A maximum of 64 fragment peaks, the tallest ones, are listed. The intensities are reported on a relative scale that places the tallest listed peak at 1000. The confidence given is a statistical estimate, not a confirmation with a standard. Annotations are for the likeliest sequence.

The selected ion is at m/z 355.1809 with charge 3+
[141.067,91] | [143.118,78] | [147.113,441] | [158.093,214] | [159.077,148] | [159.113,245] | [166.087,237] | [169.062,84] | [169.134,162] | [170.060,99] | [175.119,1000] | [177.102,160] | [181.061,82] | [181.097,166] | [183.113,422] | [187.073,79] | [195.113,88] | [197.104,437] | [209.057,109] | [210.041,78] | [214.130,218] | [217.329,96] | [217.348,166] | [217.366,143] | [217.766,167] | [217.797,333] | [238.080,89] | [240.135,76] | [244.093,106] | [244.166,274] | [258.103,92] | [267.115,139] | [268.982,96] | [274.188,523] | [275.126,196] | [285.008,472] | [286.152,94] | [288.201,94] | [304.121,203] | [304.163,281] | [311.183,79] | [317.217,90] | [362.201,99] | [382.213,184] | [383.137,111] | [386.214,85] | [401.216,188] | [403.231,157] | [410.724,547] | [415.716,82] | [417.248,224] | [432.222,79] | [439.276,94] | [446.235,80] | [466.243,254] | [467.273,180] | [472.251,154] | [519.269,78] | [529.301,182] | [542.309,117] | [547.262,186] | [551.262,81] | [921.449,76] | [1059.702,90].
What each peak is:
- y1, 175.119
- y7(2+), 410.724
- y2, 274.188
- y8-NH3(2+), 466.243
- y1-NH3, 158.093
- y6(2+), 382.213
- y3, 403.231
- y4-NH3, 542.309
- b2, 244.093
Leading candidate: DQGGFREVR, 98%
Mods: none
Chemical formula: C44H70N16O15
Calculated monoisotopic mass: 1062.5207 Da
Precursor error: +0.2 ppm
Measured neutral mass: 1062.521 Da

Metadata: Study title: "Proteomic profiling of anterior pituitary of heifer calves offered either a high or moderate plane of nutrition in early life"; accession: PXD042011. The sample was obtained from Bos taurus. Sample conditions: material: anterior pituitary; time: 21 weeks of age. The digestion used trypsin. Instrument = Q Exactive HF; fragmentation = HCD.